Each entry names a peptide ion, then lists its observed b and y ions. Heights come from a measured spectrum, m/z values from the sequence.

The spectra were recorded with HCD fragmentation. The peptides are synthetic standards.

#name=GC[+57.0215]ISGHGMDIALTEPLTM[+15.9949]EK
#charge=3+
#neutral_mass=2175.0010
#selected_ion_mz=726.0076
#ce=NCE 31
#mz|relative abundance [%]|annotation
147.1128|4|y1
218.0594|15|b2
276.1554|3|y2
367.6913|19|y6^2
423.1908|3|y3
458.1760|3|b9^2
514.7180|4|b10^2
524.2385|17|y4
550.2366|12|b11^2
612.2559|3|b6
637.3225|5|y5
657.3025|4|b13^2
734.3753|100|y6
863.4179|13|y7
915.3447|31|b9
964.4656|30|y8
1028.4288|25|b10
1077.5497|9|y9
1099.4659|49|b11
1212.5500|11|b12

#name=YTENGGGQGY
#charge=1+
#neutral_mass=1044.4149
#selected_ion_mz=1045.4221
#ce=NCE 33
#mz|relative abundance [%]|annotation
182.0812|52|y1
239.1026|21|y2
265.1183|86|b2
367.1612|58|y3
394.1609|35|b3
508.2038|65|b4
538.2256|69|y6
565.2253|76|b5
622.2467|25|b6
652.2686|51|y7
679.2682|100|b7
781.3111|21|y8
807.3268|44|b8
864.3483|46|b9
882.3588|13|y9

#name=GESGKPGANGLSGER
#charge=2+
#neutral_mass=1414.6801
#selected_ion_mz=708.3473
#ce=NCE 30
#mz|relative abundance [%]|annotation
175.1190|2|y1
187.0713|4|b2
274.1034|1|b3
331.1248|3|b4
459.2198|6|b5
479.2411|5|y10^2
543.2885|3|y11^2
556.2725|1|b6
571.7993|3|y12^2
615.3153|13|y13^2
618.3206|2|y6
684.3311|1|b8
732.3635|3|y7
803.4006|1|y8
860.4221|4|y9
957.4749|100|y10

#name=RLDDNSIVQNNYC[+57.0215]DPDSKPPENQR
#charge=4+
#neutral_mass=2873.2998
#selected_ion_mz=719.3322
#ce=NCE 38
#mz|relative abundance [%]|annotation
175.1190|4|y1
270.1924|2|b2
303.1775|2|y2
322.1616|2|y5^2
351.1643|2|b6^2
370.6879|12|y6^2
385.2194|7|b3
389.8633|1|y10^3
417.2205|9|y3
428.2056|10|y11^3
434.7354|1|y7^2
478.2514|2|y8^2
500.2463|20|b4
535.7649|1|y9^2
546.2631|3|y4
584.2913|13|y10^2
614.2892|13|b5
641.8047|1|y11^2
643.3158|20|y5
701.3213|50|b6
721.8201|2|y12^2
725.3359|1|y18^3
740.3686|100|y6
803.3517|2|y13^2
814.4053|29|b7
860.3732|1|y14^2
868.4636|7|y7
913.4738|11|b8
917.3947|1|y15^2
955.4955|14|y8
1041.5323|4|b9
1070.5225|3|y9
1155.5753|1|b10
1167.5753|18|y10
1269.6182|1|b11
1282.6022|2|y11
1442.6328|2|y12

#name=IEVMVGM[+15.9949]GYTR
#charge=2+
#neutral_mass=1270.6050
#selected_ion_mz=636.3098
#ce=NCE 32
#mz|relative abundance [%]|annotation
175.1190|17|y1
243.1339|100|b2
276.1666|2|y2
342.2024|43|b3
400.1920|5|y7^2
439.2299|2|y3
465.7122|2|y8^2
473.2428|9|b4
496.2514|10|y4
572.3112|2|b5
643.2868|6|y5
700.3083|63|y6
799.3767|46|y7
930.4172|42|y8
1029.4856|30|y9
1158.5282|9|y10

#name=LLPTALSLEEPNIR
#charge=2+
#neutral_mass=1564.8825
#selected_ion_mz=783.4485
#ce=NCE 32
#mz|relative abundance [%]|annotation
175.1190|7|y1
227.1754|9|b2
288.2030|2|y2
324.2282|1|b3
402.2459|1|y3
435.7376|1|y7^2
496.3130|9|b5
499.2987|47|y4
535.7957|1|y9^2
571.3142|1|y10^2
609.3970|3|b6
621.8381|1|y11^2
628.3413|29|y5
670.3644|29|y12^2
696.4291|1|b7
726.9065|2|y13^2
757.3839|46|y6
870.4680|39|y7
957.5000|100|y8
1070.5841|46|y9
1141.6212|38|y10
1242.6688|21|y11
1339.7216|34|y12

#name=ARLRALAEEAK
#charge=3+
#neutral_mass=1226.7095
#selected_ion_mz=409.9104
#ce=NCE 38
#mz|relative abundance [%]|annotation
147.1128|35|y1
218.1499|23|y2
228.1455|6|b2
249.1690|14|b4^2
284.6875|7|b5^2
341.2296|14|b3
376.7481|28|b7^2
441.2694|100|b8^2
476.2351|2|y4
500.7929|1|y9^2
505.7907|50|b9^2
541.3093|4|b10^2
547.2722|3|y5
568.3678|1|b5
660.3563|1|y6
681.4518|2|b6
752.4890|3|b7
881.5316|5|b8
1010.5742|1|b9

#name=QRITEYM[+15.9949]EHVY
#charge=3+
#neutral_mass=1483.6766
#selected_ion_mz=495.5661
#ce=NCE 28
#mz|relative abundance [%]|annotation
182.0812|100|y1
250.1530|7|b4^2
281.1496|5|y2
285.1670|9|b2
314.6743|8|b5^2
398.2510|14|b3
418.2085|12|y3
429.1786|26|y6^2
499.2987|25|b4
547.2511|25|y4
602.7744|17|b9^2
628.3413|86|b5
678.8163|5|y10^2
694.2865|62|y5
791.4046|27|b6
857.3498|35|y6

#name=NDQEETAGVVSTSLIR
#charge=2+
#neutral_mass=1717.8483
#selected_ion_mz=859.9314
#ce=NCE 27
#mz|relative abundance [%]|annotation
175.1190|9|y1
230.0771|7|b2
288.2030|5|y2
358.1357|23|b3
401.2871|4|y3
487.1783|21|b4
488.3191|8|y4
589.3668|10|y5
616.2209|10|b5
676.3988|48|y6
717.2686|7|b6
745.3965|3|y14^2
775.4672|68|y7
788.3057|6|b7
845.3271|5|b8
874.5356|18|y8
931.5571|100|y9
944.3956|7|b9
1002.5942|52|y10
1043.4640|3|b10
1103.6418|56|y11
1130.4960|1|b11
1232.6844|43|y12
1361.7271|29|y13
1489.7856|3|y14

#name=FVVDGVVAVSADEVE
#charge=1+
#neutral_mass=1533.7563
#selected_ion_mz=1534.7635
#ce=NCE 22
#mz|relative abundance [%]|annotation
617.3293|12|b6
716.3978|26|b7
787.4349|76|b8
819.3730|23|y8
886.5033|100|b9
918.4415|12|y9
973.5353|20|b10
1159.5994|12|b12
1288.6267|60|y13
1288.6420|60|b13
1387.6951|53|y14
1387.7103|53|b14

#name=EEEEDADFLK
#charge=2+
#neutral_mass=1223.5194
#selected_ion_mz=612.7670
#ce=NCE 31
#mz|relative abundance [%]|annotation
147.1128|58|y1
259.0925|43|b2
260.1969|35|y2
388.1351|5|b3
407.2653|34|y3
522.2922|38|y4
593.3293|52|y5
708.3563|100|y6
837.3989|67|y7
966.4415|69|y8
1095.4840|8|y9

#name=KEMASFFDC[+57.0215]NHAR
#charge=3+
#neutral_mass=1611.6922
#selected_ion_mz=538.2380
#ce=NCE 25
#mz|relative abundance [%]|annotation
175.1190|19|y1
192.1111|5|y3^2
246.1561|16|y2
249.1326|2|y4^2
258.1448|9|b2
329.1479|34|y5^2
383.2150|16|y3
386.6614|15|y6^2
389.1853|8|b3
460.1956|27|y7^2
460.2224|4|b4
478.7128|2|b8^2
497.2579|20|y4
533.7298|17|y8^2
547.2545|11|b5
577.2458|40|y9^2
612.7643|44|y10^2
657.2886|26|y5
678.2846|100|y11^2
684.2790|6|b11^2
694.3229|35|b6
719.7975|3|b12^2
742.8059|96|y12^2
772.3155|51|y6
841.3913|5|b7
919.3839|28|y7
956.4182|14|b8
1066.4523|8|y8
1153.4844|7|y9
1224.5215|6|y10
1230.4918|2|b10

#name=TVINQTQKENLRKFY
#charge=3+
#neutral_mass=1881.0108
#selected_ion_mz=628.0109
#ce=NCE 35
#mz|relative abundance [%]|annotation
182.0812|30|y1
201.1234|70|b2
314.2074|3|b3
329.1496|9|y2
428.2504|3|b4
457.2445|11|y3
549.3087|10|y8^2
556.3090|2|b5
613.3380|20|y9^2
613.3456|20|y4
663.8619|25|y10^2
726.4297|9|y5
727.8912|18|y11^2
784.9126|78|y12^2
785.4152|57|b7
840.4727|25|y6
841.4547|100|y13^2
890.9888|5|y14^2
969.5153|37|y7
1097.6102|30|y8
1225.6688|17|y9
1326.7164|18|y10
1454.7750|4|y11

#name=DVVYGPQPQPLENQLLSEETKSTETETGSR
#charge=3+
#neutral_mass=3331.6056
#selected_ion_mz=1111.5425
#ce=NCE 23
#mz|relative abundance [%]|annotation
215.1026|50|b2
314.1711|94|b3
420.2201|4|y4
477.2344|24|b4
534.2559|35|b5
598.7913|4|y11^2
631.3086|2|b6
650.3104|6|y6
663.3126|3|y12^2
727.8339|3|y13^2
759.3672|27|b7
771.3499|17|y14^2
827.8920|6|y15^2
880.4007|4|y8
884.4340|4|y16^2
948.4633|4|y17^2
967.4327|12|y9
984.4785|11|b9
1005.4847|7|y18^2
1070.0060|6|y19^2
1081.5312|3|b10
1175.0745|42|y21^2
1196.5753|3|y11
1287.6301|100|y23^2
1400.1858|28|y25^2
1428.6965|33|y26^2
1510.2281|9|y27^2
1541.6925|3|y14